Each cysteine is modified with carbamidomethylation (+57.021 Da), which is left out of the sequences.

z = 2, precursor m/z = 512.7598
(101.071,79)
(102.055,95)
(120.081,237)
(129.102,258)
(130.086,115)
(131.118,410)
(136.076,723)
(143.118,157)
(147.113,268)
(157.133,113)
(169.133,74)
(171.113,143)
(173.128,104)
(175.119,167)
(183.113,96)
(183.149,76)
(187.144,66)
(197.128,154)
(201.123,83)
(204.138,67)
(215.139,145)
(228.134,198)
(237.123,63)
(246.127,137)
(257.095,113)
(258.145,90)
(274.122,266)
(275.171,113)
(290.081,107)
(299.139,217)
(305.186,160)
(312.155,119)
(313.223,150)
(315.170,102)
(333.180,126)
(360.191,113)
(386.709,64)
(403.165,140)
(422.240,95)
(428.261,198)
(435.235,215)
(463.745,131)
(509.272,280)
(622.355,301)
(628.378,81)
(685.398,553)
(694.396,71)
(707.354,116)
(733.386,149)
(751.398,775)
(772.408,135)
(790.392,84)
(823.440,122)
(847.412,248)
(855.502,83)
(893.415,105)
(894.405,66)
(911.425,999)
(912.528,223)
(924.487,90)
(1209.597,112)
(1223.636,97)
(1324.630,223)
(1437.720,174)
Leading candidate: LCELSFQK - near certain
Modifications: only the fixed ones | Molecular formula: C45H73N11O14S | Calculated monoisotopic mass: 1023.5059 Da | Error: -0.8 ppm | Intensity explained: 39% | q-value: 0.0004 | Measured neutral mass: 1023.505 Da | Order not fixed by the main ion series: none
Ion assignments: 911.425 y7+; 751.398 y6+; 622.355 y5+; 509.272 y4+; 147.113 y1+; 274.122 b2+; 129.102 y1-H2O+; 120.081 F immonium; 733.386 y6-H2O+; 403.165 b3+; 246.127 a2+; 130.086 y1-NH3+; 275.171 y2+; 893.415 y7-H2O+; 422.240 y3+; 102.055 E immonium; 258.145 y2-NH3+; 101.071 Q immonium; 894.405 y7-NH3+

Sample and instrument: In terms of species, the sample is from Nicotiana benthamiana. The sample: material: leaf nuclear fractions and isolated Cajal bodies; extract: fluorescence-activated sorted nuclei and particles, crosslink reversed; method: label-free, Orbitrap Exploris 480, top20 HCD; pooled peak list. Enzyme used for proteolysis: trypsin. Note that fragments of known charge are reported as if singly charged.